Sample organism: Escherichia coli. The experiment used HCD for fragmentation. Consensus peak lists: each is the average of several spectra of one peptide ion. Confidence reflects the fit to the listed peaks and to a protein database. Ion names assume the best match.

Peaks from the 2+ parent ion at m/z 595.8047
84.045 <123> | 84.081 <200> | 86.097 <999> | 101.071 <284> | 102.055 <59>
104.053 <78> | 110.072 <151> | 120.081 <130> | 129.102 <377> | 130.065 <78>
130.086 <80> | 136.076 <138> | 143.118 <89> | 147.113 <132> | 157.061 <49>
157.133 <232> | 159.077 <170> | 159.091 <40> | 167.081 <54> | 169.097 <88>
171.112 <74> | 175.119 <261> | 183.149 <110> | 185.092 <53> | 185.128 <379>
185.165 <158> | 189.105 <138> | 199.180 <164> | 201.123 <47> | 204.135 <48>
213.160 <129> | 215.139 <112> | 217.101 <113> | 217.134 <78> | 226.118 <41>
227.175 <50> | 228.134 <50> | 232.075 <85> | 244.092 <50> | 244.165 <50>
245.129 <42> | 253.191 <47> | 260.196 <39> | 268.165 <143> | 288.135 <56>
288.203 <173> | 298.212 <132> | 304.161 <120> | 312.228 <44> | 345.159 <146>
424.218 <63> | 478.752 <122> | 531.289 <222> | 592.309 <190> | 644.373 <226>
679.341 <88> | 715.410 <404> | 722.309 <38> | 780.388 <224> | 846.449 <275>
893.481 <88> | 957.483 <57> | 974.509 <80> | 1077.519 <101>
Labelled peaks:
175.119	y1 +R
288.203	y2 +L
531.289	y4 +NE
644.373	y5 +I
715.410	y6 +A
846.449	y7 +M
974.509	y8 +Q
1077.519	y9 +C
217.101	b2 +LC
345.159	b3 +Q
957.483	y8-NH3
478.752	y8-H2O++
189.105	a2
84.045	imm. E-H2O
86.097	imm. L/I
101.071	imm. Q
102.055	imm. E
104.053	imm. M
Leading candidate: LCQMAINELR
Certainty: 0.99
PTMs: none
Formula: C49H87N15O15S2
Theoretical neutral mass: 1189.5947 Da
Bonds covered: 8 of 9
Taxon: Escherichia coli
Residues the ladder does not order: N7-E8